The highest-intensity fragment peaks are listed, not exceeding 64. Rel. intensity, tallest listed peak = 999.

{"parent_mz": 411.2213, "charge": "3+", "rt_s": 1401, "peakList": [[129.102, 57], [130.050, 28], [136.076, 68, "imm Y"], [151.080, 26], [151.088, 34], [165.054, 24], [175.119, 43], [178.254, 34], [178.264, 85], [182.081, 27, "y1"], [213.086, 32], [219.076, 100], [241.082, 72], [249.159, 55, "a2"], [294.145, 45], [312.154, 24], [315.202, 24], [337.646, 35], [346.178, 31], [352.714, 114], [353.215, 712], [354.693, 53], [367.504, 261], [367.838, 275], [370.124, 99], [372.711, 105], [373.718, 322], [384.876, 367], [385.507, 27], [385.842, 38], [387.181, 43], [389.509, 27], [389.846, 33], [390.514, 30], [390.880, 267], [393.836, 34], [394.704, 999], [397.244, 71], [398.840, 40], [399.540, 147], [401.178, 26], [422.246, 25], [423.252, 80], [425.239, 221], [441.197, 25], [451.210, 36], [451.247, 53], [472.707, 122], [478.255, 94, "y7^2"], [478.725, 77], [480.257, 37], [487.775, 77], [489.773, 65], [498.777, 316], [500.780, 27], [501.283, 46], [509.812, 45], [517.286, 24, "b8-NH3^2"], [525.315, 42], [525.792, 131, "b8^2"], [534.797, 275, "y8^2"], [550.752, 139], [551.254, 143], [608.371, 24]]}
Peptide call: YIRMTKEKY
Match confidence: strong, 90%
Elemental formula: C56H90N14O15S | Intensity explained: 10% | Bonds covered: 3 of 8 | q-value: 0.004 | From protein: Pre-mRNA-splicing factor RBM22 (RBM22, Q9NW64) | Protein positions: 33-41 | Taxon: Homo sapiens | Precursor neutral mass: 1230.642 Da | Order taken from the database: R3-K8

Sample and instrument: Sample source (organism): Homo sapiens. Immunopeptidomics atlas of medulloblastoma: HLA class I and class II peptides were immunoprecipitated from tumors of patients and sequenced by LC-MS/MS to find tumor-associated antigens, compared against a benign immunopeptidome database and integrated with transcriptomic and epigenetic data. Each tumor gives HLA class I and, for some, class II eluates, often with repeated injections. Sample conditions: material: brain tumor tissue; clinical group: medulloblastoma; extract: HLA class I immunoprecipitation (W6/32). No protease digestion was performed before the peptides were measured. Instrument: Orbitrap Fusion Lumos; fragmentation: CID.